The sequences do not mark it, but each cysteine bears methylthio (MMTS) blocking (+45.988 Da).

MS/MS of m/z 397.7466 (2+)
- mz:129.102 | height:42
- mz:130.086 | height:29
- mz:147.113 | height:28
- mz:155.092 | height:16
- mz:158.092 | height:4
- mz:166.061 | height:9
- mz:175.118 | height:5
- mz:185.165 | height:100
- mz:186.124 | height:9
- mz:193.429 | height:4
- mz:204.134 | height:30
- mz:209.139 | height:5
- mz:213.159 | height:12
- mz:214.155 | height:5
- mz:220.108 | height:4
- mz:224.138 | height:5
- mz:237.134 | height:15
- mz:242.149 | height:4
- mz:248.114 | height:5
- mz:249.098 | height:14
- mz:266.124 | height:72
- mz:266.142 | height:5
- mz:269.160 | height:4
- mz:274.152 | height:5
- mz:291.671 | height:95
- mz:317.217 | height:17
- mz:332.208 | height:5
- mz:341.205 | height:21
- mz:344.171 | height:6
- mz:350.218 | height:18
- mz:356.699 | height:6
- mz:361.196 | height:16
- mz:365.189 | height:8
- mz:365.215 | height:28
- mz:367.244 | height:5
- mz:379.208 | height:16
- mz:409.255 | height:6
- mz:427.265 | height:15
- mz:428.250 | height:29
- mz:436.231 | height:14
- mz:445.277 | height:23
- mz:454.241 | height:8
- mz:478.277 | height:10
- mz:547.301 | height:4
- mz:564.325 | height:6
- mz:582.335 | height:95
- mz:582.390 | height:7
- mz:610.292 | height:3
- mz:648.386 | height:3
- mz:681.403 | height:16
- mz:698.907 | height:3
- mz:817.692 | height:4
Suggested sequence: LVHQLGK (99%)
Molecular formula: C36H63N11O9; Calculated mass: 793.4810 Da; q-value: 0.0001; Order taken from the database: none
Peaks accounted for:
mz,ion
129.10,y1-H2O
130.09,y1-NH3
147.11,y1
185.17,a2
186.12,y2-H2O
204.13,y2
209.14,internal-VH-CO
213.16,b2
214.16,internal-QL-CO
237.13,internal-VH
242.15,internal-QL
266.12,internal-HQ
291.67,y5++
317.22,y3
332.21,b3-H2O
341.21,y6++
350.22,b3
379.21,internal-HQL
427.27,y4-H2O
428.25,y4-NH3
436.23,internal-HQLG
445.28,y4
478.28,b4
582.34,y5
648.39,b6
681.40,y6

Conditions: The sample under study is from Marchantia polymorpha. The protease here was trypsin. The fragmentation method was HCD, and the measurements were made on Orbitrap Exploris 480.